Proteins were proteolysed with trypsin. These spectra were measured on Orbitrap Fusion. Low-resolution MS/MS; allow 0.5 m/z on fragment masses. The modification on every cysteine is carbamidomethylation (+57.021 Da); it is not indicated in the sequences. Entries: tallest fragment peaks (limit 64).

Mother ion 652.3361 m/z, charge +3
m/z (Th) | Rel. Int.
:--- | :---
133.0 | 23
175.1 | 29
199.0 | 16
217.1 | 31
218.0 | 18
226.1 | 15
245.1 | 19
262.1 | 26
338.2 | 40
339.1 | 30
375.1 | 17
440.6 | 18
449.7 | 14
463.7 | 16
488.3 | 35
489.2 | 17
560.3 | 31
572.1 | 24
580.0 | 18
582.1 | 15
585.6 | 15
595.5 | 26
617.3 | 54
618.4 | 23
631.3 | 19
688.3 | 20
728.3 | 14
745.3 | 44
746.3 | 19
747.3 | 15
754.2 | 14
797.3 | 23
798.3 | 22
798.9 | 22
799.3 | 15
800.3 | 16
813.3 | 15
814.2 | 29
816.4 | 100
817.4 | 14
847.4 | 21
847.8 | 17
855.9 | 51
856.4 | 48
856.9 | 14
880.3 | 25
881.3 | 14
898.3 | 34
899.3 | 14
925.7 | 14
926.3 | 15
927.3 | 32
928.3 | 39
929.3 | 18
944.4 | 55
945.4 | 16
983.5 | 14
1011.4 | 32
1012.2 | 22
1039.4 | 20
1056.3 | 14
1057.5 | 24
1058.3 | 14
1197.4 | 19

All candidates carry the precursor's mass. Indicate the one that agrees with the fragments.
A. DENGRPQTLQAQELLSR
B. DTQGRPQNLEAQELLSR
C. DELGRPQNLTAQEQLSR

A, DENGRPQTLQAQELLSR. The counts of b and y ions that match are 19 for A, 13 for B and 8 for C.

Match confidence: 99%
Peak assignments: 175.1 y(1) | 217.1 a(2) | 245.1 b(2) or y(2)-NH3 | 262.1 y(2) | 375.1 y(3) | 440.6 b(8)-H2O++ | 449.7 b(8)++ | 463.7 y(8)-H2O++ | 488.3 y(4) | 572.1 b(5) | 580.0 y(10)++ | 617.3 y(5) | 618.4 y(5) iso1 | 745.3 y(6) | 746.3 y(6) iso1 | 797.3 b(7) | 798.9 y(14)++ | 816.4 y(7) | 817.4 y(7) iso1 | 855.9 y(15)++ | 880.3 b(8)-H2O | 881.3 b(8)-H2O iso1 | 898.3 b(8) | 899.3 b(8) iso1 | 944.4 y(8) | 945.4 y(8) iso1 | 1011.4 b(9) | 1057.5 y(9) | 1058.3 y(9) iso1